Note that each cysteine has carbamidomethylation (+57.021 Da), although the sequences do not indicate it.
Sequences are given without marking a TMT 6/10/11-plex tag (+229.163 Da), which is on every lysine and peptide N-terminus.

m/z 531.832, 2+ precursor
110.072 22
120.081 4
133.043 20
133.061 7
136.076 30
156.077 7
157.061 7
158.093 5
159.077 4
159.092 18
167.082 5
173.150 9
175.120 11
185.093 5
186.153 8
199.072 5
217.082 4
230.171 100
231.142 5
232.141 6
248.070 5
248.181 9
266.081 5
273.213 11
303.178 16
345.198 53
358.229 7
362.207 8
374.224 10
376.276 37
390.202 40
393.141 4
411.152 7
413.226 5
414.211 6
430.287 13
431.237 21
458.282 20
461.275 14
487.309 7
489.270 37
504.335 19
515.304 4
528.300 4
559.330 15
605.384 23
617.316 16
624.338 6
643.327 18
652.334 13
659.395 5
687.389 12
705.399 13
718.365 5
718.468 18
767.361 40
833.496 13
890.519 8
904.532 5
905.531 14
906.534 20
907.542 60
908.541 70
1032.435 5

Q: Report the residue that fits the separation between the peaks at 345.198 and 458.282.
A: A gap of 113.084 fits leucine or isoleucine (L/I), residue mass 113.084.

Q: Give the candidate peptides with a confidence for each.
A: N[Deamidated]LFLIGR, 99%

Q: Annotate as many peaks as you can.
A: y1 (175.120), y2 (232.141), y5 (605.384), y6 (718.468), b1 (345.198), b2 (458.282), y1-NH3 (158.093), a2 (430.287), imm. F (120.081), intact tag (230.171)

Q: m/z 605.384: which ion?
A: Peak m/z 605.384 -> y5: the last 5 residues (FLIGR), charge 1+.